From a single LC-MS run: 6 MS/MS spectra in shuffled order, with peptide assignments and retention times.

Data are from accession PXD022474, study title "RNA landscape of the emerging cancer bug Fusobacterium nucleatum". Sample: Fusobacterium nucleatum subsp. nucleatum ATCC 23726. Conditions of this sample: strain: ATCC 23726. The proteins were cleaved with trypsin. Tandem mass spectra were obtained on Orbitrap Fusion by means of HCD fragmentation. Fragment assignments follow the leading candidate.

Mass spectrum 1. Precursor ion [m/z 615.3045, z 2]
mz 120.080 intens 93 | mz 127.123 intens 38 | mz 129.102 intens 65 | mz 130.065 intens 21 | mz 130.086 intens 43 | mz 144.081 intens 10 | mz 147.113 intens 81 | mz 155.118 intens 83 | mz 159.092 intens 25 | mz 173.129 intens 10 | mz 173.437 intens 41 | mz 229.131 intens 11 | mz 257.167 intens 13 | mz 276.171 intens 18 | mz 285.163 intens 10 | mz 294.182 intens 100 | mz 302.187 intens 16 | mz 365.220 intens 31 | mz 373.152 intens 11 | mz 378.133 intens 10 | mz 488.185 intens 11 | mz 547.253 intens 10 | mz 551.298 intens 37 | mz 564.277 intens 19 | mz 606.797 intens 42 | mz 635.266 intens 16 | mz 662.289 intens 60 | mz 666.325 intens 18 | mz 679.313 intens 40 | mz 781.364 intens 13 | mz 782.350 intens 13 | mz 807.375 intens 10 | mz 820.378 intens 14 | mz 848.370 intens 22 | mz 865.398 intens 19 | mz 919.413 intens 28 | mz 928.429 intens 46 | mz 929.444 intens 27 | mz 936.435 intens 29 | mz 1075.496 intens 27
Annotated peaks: 147.113 -> y1 +K; 294.182 -> y2 +F; 365.220 -> y3 +A; 551.298 -> y4 +W; 666.325 -> y5 +D; 781.364 -> y6 +D; 928.429 -> y7 +F; 1075.496 -> y8 +F; 155.118 -> b1 +(+26)-K; 302.187 -> b2 +F; 564.277 -> b4 +FD; 679.313 -> b5 +D; 865.398 -> b6 +W; 936.435 -> b7 +A; 129.102 -> y1-H2O; 130.086 -> y1-NH3; 276.171 -> y2-H2O; 285.163 -> b2-NH3; 547.253 -> b4-NH3; 662.289 -> b5-NH3; 848.370 -> b6-NH3; 919.413 -> b7-NH3; 127.123 -> a1; 606.797 -> p-NH3++; 373.152 -> internal DWA; 378.133 -> internal FDD; 120.080 -> imm F; 159.092 -> imm W
Top hit: (+26)-KFFDDWAFK
Certainty: probable, 90%
Competing matches: none found
Retention time: 34.9 min

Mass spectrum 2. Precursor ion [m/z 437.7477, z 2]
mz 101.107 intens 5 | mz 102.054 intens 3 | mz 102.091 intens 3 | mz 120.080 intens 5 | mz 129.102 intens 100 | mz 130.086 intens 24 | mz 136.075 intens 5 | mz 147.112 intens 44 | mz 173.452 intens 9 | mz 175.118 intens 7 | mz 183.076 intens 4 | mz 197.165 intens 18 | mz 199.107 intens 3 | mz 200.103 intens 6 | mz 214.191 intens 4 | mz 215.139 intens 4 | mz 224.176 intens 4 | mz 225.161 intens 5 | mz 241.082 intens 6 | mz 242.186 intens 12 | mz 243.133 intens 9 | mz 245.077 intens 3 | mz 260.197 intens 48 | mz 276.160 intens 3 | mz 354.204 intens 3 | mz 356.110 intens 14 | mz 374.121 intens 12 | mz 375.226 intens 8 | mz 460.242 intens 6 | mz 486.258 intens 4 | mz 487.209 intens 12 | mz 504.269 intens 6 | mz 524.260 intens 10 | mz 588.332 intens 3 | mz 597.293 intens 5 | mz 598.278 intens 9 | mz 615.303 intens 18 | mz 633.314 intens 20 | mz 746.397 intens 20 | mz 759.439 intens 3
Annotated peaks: 147.112 -> y1 +K; 260.197 -> y2 +L; 375.226 -> y3 +D; 504.269 -> y4 +E; 633.314 -> y5 +E; 746.397 -> y6 +I; 242.186 -> b2 +KI; 615.303 -> b5 +EED; 129.102 -> y1-H2O; 130.086 -> y1-NH3; 486.258 -> y4-H2O; 224.176 -> b2-H2O; 225.161 -> b2-NH3; 354.204 -> b3-NH3; 597.293 -> b5-H2O; 598.278 -> b5-NH3; 101.107 -> a1; 214.191 -> a2; 215.139 -> internal IE-CO; 243.133 -> internal IE; 245.077 -> internal ED; 356.110 -> internal EED-H2O; 374.121 -> internal EED; 487.209 -> internal IEED; 102.054 -> imm E
Top hit: KIEEDLK
Certainty: probable, 90%
Competing matches: none found
Retention time: 17.9 min

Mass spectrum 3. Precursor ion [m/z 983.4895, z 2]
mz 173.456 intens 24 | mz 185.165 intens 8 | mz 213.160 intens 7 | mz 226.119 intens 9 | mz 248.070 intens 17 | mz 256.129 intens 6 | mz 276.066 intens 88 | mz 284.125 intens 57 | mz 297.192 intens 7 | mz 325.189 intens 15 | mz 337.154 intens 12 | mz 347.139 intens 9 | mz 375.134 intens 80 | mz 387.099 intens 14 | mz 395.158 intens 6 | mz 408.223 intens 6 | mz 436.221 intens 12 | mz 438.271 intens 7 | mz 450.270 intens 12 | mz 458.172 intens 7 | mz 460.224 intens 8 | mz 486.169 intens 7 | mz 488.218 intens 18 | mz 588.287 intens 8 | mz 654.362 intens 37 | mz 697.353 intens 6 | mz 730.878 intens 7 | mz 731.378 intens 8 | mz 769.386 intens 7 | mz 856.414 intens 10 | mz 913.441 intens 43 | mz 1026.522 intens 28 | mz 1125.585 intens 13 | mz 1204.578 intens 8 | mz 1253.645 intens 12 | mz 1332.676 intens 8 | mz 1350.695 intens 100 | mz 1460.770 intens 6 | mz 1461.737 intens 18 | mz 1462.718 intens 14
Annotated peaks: 450.270 -> y4; 654.362 -> y6 +GF; 769.386 -> y7 +D; 856.414 -> y8 +S; 913.441 -> y9 +G; 1026.522 -> y10 +I; 1125.585 -> y11 +V; 1253.645 -> y13 +GA; 1350.695 -> y14 +P; 276.066 -> b2 +N(deam)C(cam); 375.134 -> b3 +V; 488.218 -> b4 +I; 1332.676 -> y14-H2O; 1460.770 -> y15-H2O; 1461.737 -> y15-NH3; 730.878 -> y15-H2O++; 731.378 -> y15-NH3++; 248.070 -> a2; 347.139 -> a3; 460.224 -> a4; 185.165 -> internal VI-CO; 213.160 -> internal VI; 226.119 -> internal QP; 325.189 -> internal PGAV; 438.271 -> internal VIQP
Top hit: N(deam)C(cam)VIQPGAVIGSDGFGFVK
Certainty: secure, 99%
Competing matches: none found
Retention time: 35.7 min

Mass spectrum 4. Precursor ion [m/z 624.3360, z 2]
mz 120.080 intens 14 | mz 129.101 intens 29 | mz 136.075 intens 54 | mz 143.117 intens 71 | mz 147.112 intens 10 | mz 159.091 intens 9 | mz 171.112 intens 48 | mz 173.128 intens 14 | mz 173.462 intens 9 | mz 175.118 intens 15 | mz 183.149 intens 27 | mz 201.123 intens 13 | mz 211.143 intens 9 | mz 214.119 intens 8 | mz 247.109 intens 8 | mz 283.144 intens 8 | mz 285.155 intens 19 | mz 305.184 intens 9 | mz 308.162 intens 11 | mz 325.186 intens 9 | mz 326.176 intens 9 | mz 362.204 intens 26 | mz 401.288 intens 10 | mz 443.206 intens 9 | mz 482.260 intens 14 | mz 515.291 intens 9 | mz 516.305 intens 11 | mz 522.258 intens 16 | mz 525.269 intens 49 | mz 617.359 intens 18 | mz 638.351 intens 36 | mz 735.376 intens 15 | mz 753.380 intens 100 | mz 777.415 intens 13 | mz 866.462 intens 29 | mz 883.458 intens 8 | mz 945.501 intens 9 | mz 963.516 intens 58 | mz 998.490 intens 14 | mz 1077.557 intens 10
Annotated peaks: 147.112 -> y1 +K; 305.184 -> y3 +GT; 362.204 -> y4 +G; 525.269 -> y5 +Y; 638.351 -> y6 +L; 753.380 -> y7 +N(deam); 866.462 -> y8 +I; 963.516 -> y9 +P; 482.260 -> y9++; 1077.557 -> y10 +N; 171.112 -> b2 +AV; 285.155 -> b3 +N; 129.101 -> y1-H2O; 735.376 -> y7-H2O; 945.501 -> y9-H2O; 143.117 -> a2; 183.149 -> internal PI-CO; 211.143 -> internal PI; 214.119 -> internal VN; 325.186 -> internal NPI; 136.075 -> imm Y
Top hit: AVNPIN(deam)LYGGTK
Certainty: secure, 99%
Competing matches: none found
Retention time: 26.8 min

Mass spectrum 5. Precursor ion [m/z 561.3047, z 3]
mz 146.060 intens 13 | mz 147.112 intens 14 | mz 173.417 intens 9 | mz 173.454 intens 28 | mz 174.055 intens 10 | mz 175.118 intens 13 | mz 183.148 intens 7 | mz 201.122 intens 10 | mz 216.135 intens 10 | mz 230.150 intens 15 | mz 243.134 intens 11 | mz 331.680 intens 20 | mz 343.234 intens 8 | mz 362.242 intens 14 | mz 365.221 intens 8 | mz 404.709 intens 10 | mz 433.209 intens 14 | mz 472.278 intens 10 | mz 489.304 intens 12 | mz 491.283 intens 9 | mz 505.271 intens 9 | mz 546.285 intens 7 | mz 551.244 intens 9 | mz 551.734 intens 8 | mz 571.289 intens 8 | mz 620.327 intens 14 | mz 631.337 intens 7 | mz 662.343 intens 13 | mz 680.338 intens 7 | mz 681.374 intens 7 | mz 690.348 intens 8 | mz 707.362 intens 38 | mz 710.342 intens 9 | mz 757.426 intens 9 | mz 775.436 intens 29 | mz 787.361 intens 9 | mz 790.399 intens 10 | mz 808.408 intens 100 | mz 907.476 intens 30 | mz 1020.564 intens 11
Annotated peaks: 147.112 -> y1 +K; 362.242 -> y3 +SK; 491.283 -> y4 +E; 620.327 -> y5 +E; 707.362 -> y6 +S; 808.408 -> y7 +T; 404.709 -> y7++; 907.476 -> y8 +V; 1020.564 -> y9 +L; 230.150 -> b2 +TK; 343.234 -> b3 +I; 472.278 -> b4 +E; 662.343 -> b5 +W(kyn); 331.680 -> b5++; 775.436 -> b6 +L; 790.399 -> y7-H2O; 757.426 -> b6-H2O; 201.122 -> internal VT; 216.135 -> internal SK; 243.134 -> internal IE; 433.209 -> internal IEW(kyn)
Top hit: TKIEW(kyn)LVTSEESKK
Certainty: probable, 90%
Competing matches: none found
Retention time: 25.0 min

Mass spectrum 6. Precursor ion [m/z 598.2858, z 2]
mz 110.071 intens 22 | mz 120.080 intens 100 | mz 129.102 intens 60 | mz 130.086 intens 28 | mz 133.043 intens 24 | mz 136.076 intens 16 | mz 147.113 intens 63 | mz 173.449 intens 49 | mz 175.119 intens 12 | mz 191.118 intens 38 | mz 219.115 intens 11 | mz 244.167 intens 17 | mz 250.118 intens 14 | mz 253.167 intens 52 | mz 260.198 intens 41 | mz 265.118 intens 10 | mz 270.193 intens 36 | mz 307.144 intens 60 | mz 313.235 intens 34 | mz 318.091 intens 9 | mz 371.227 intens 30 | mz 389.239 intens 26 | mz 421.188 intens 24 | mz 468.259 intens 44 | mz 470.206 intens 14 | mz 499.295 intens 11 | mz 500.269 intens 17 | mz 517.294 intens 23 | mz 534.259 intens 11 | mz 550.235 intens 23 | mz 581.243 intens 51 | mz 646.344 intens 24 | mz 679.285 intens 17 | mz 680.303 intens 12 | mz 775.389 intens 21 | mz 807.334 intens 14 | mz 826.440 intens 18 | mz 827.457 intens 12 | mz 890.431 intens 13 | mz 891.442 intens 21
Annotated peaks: 147.113 -> y1 +K; 260.198 -> y2 +L; 389.239 -> y3 +E; 517.294 -> y4 +Q; 646.344 -> y5 +E; 775.389 -> y6 +E; 270.193 -> b2 +LR; 421.188 -> b3 +C(triox); 550.235 -> b4 +E; 679.285 -> b5 +E; 807.334 -> b6 +Q; 129.102 -> y1-H2O; 130.086 -> y1-NH3; 371.227 -> y3-H2O; 499.295 -> y4-H2O; 500.269 -> y4-NH3; 253.167 -> b2-NH3
Top hit: LRC(triox)EEQELK
Certainty: probable, 90%
Competing matches: none found
Retention time: 19.6 min